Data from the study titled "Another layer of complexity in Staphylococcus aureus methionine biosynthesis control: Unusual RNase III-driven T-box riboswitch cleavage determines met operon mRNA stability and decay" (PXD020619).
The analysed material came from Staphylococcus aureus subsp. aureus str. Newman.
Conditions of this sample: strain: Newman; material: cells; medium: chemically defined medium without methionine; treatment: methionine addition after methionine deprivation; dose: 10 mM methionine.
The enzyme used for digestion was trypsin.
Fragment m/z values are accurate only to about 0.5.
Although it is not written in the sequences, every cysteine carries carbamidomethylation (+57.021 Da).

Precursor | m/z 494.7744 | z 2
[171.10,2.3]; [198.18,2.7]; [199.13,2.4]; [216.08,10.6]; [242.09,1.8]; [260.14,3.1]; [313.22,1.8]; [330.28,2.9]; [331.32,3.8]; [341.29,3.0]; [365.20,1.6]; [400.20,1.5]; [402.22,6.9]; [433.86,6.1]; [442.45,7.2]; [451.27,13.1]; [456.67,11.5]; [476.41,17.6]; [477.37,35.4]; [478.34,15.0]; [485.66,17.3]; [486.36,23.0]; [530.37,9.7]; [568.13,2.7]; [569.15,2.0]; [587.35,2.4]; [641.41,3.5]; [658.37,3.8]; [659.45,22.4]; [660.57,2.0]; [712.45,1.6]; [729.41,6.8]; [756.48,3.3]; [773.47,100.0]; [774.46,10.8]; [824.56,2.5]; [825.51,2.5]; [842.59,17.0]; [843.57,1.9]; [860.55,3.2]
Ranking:
1) SKNEQAALK (confidence 99%)
PTMs: none | Monoisotopic mass: 987.5349 Da | Bonds covered: 8 of 8 | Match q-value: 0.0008 | From protein: Uncharacterized protein (NWMN_1631, A0A0H3KH29) | Position in protein: 93-101 | Taxon: Staphylococcus aureus | Observed mass: 987.534 Da
Peak assignments:
[171.10,2.3] "n/a"; [198.18,2.7] "b2-H2O"; [199.13,2.4] "n/a"; [216.08,10.6] "b2"; [242.09,1.8] "n/a"; [260.14,3.1] "y2"; [313.22,1.8] "n/a"; [330.28,2.9] "b3"; [331.32,3.8] "y3"; [341.29,3.0] "n/a"; [365.20,1.6] "n/a"; [400.20,1.5] "n/a"; [402.22,6.9] "y4"; [433.86,6.1] "n/a"; [442.45,7.2] "n/a"; [451.27,13.1] "y8^2+"; [456.67,11.5] "n/a"; [476.41,17.6] "n/a"; [477.37,35.4] "n/a"; [478.34,15.0] "n/a"; [485.66,17.3] "p-H2O^2+"; [486.36,23.0] "n/a"; [530.37,9.7] "y5"; [568.13,2.7] "n/a"; [569.15,2.0] "n/a"; [587.35,2.4] "b5"; [641.41,3.5] "n/a"; [658.37,3.8] "b6"; [659.45,22.4] "y6"; [660.57,2.0] "y6 iso1"; [712.45,1.6] "b7-NH3"; [729.41,6.8] "b7"; [756.48,3.3] "y7-NH3"; [773.47,100.0] "y7"; [774.46,10.8] "y7 iso1"; [824.56,2.5] "b8-H2O"; [825.51,2.5] "b8-NH3"; [842.59,17.0] "b8"; [843.57,1.9] "b8 iso1"; [860.55,3.2] "n/a"